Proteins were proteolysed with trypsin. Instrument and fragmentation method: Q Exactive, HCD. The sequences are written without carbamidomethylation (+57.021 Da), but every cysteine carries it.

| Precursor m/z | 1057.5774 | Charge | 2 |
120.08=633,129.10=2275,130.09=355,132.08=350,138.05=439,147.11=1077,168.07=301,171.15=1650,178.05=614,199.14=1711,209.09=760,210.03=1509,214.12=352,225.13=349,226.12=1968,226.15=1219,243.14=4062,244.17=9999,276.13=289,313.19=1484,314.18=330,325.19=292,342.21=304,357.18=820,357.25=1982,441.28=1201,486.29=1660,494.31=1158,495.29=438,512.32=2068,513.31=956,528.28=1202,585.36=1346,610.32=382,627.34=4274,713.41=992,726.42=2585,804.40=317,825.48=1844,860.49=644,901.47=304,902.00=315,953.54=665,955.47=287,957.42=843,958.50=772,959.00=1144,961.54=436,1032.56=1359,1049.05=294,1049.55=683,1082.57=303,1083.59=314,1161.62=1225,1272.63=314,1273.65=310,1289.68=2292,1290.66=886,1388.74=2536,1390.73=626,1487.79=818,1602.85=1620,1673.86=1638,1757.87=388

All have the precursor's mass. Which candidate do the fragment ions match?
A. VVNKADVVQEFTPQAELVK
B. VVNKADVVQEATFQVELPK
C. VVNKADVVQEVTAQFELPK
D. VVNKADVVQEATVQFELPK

VVNKADVVQEATFQVELPK, candidate B.

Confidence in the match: almost certain, 99%
Fragment annotation: y1 +K (147.11), y2 +P (244.17), y3 +L (357.25), y4 +E (486.29), y5 +V (585.36), y6 +Q (713.41), y7 +F (860.49), y8 +T (961.54), y9 +A (1032.56), y10 +E (1161.62), y11 +Q (1289.68), y12 +V (1388.74), y13 +V (1487.79), y14 +D (1602.85), y15 +A (1673.86), y17²⁺ +NK (958.50), b2 +VV (199.14), b3 +N (313.19), b4 +K (441.28), b5 +A (512.32), b6 +D (627.34), b7 +V (726.42), b8 +V (825.48), b9 +Q (953.54), b10 +E (1082.57), y1-H2O (129.10), y1-NH3 (130.09), y2-H2O (226.15), y11-NH3 (1272.63), b5-H2O (494.31), b5-NH3 (495.29), b6-NH3 (610.32), a2 (171.15), p-NH3²⁺ (1049.05), VN internal (214.12), NK internal (243.14), FQ internal (276.13), NKA internal (314.18), VQE internal (357.18), imm F (120.08), y17²⁺ isotope (959.00), p-NH3²⁺ isotope (1049.55)